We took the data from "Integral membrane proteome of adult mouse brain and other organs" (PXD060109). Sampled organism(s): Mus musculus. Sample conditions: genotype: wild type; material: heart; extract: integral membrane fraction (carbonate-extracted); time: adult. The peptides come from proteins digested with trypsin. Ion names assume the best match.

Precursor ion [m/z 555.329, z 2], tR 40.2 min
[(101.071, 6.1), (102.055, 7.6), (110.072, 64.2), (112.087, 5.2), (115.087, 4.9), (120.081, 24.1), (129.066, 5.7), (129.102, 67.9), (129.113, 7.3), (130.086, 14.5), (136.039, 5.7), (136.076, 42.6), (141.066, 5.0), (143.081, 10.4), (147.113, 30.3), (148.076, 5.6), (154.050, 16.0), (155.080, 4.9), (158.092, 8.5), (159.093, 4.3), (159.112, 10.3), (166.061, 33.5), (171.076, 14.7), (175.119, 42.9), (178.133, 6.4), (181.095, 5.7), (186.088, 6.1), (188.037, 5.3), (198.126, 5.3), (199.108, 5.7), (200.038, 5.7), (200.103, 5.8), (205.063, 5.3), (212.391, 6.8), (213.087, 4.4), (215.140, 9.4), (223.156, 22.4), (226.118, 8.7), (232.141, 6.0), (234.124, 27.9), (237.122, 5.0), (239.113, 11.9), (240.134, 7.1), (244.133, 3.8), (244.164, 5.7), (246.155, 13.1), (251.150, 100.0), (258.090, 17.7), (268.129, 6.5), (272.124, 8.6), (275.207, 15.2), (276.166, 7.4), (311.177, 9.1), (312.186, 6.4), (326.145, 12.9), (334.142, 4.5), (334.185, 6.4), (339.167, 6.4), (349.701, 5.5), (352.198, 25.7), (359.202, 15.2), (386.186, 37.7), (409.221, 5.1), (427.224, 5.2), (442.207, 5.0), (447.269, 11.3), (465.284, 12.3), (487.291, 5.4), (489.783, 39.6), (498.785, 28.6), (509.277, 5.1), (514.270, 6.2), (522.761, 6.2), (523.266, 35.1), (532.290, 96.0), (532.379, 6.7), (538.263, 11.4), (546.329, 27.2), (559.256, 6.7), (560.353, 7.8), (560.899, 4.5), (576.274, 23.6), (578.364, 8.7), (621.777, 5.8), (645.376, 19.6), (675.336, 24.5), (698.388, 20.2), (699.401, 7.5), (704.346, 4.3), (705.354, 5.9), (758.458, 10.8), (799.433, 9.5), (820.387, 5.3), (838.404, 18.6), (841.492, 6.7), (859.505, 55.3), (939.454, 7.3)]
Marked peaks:
110.072 imm(H)
129.102 y1-18
130.086 y1-17
147.113 y1
215.140 internal TL
223.156 a2
239.113 internal HT
251.150 b2
258.090 internal PC[Carbamidomethyl]
275.207 y2
334.185 b3-18
352.198 b3
386.186 internal PC[Carbamidomethyl]K
409.221 b7-18(2+)
447.269 b4-18
465.284 b4
489.783 y8-18(2+)
498.785 y8(2+)
532.290 y4
546.329 prec-18(2+)
560.353 b5-18
578.364 b5
645.376 y5
758.458 y6
841.492 y7-18
859.505 y7
First choice: LHTLIPC[Carbamidomethyl]KK
Estimated confidence: secure
Not ruled out: n/a
Calculated mass: 1108.6427 Da
Intensity explained: 51%
Bonds covered: 7 of 8
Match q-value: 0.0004
Protein match: Mitofusin-1 (Mfn1, Q811U4)
Residues: 492-500
Protein's organism: Mus musculus
Order taken from the database: P6-C7